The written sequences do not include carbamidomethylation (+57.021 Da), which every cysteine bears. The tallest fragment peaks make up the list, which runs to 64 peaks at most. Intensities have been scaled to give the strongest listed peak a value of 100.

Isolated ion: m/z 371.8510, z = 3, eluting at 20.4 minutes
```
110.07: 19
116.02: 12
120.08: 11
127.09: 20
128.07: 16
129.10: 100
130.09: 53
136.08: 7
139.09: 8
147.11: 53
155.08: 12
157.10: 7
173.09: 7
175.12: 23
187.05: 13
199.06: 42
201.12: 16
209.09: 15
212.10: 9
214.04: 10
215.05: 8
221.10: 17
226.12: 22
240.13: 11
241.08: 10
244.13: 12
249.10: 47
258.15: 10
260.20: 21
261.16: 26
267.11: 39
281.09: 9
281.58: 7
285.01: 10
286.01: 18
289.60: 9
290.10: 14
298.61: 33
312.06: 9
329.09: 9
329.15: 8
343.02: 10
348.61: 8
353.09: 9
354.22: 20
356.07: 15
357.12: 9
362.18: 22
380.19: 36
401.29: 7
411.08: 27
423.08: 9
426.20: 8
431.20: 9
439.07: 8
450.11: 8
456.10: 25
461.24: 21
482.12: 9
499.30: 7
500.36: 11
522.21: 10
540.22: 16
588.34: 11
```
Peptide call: EHLCLAENK (high)
Elemental formula: C46H76N14O16S
Calculated mass: 1112.5284 Da
Error: +2.4 ppm
Backbone bonds with an ion: 6 of 8
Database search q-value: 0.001
Source protein: Testis-specific gene 10 protein (Tsga10, Q6NY15)
Protein's organism: Mus musculus
Assigned peaks: 110.07 immonium H, 129.10 y1-H2O+, 130.09 y1-NH3+, 147.11 y1+, 244.13 y2-NH3+, 249.10 b2-H2O+, 261.16 y2+, 267.11 b2+, 362.18 b3-H2O+, 380.19 b3+, 461.24 y4+, 522.21 b4-H2O+, 540.22 b4+

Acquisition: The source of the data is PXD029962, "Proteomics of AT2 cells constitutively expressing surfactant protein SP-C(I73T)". The sample was prepared from Mus musculus. Proteomic comparison of isolated lung alveolar type 2 cells from postnatal day 21 mice. Mice carry the surfactant protein C I73T knock-in mutation, with or without AT2-specific Emc3 deletion, and are compared with controls. The aim is to see how Emc3 loss changes the proteome altered by the mutation. Conditions of this sample: strain: C57BL/6J; material: isolated lung alveolar type 2 cells; genotype: Sftpc I73T knock-in (I73T/CreERT). Enzyme: trypsin. Instrument: Q Exactive HF; fragmentation: HCD.